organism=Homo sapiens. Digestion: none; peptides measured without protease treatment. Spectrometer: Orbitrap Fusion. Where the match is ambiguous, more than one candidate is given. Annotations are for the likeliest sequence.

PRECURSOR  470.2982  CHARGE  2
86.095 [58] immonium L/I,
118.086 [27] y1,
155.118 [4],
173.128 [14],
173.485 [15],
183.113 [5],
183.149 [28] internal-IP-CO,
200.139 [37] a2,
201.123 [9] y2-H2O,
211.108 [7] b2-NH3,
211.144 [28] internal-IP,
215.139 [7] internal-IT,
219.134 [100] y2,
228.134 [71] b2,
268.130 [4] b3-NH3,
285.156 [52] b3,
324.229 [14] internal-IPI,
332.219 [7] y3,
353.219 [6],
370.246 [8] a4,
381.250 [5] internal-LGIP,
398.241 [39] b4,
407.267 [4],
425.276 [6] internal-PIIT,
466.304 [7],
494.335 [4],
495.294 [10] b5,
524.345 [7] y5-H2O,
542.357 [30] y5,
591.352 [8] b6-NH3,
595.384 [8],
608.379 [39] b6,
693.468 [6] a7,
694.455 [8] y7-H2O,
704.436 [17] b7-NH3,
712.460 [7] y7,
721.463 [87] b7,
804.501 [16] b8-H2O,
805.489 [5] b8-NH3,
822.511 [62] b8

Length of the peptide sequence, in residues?
It contains 9 residues.

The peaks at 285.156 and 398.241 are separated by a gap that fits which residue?
Observed 113.085, residue mass 113.084, matched to leucine or isoleucine (L/I).

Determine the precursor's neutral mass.
In daltons, 938.582, from (m/z − 1.00728) × 2.

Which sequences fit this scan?
NLGIPIITV
Confidence: 99%

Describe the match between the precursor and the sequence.
+1.9 ppm, based on a calculated m/z of 470.2973.